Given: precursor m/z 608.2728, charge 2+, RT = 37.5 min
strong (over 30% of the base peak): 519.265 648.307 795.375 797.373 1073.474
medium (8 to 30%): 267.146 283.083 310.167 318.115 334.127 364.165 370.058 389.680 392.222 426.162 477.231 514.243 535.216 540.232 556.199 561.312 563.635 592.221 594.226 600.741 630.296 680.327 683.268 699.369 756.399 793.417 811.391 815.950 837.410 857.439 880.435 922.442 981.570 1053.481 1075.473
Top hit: AADYFEALC[+57.0215]R, favoured, 80% or something else, outside chance, 20%
Neutral mass: 1214.531 Da
Ion assignments:
648.307 → y5
795.375 → y6
519.265 → y4
1073.474 → y8
630.296 → y5-H2O
389.680 → y6-NH3 2+

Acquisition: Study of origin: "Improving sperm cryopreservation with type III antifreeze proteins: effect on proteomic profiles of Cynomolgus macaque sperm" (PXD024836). Sample conditions: organism: Macaca fascicularis; material: sperm. The sample was digested using trypsin. Instrument = timsTOF Pro.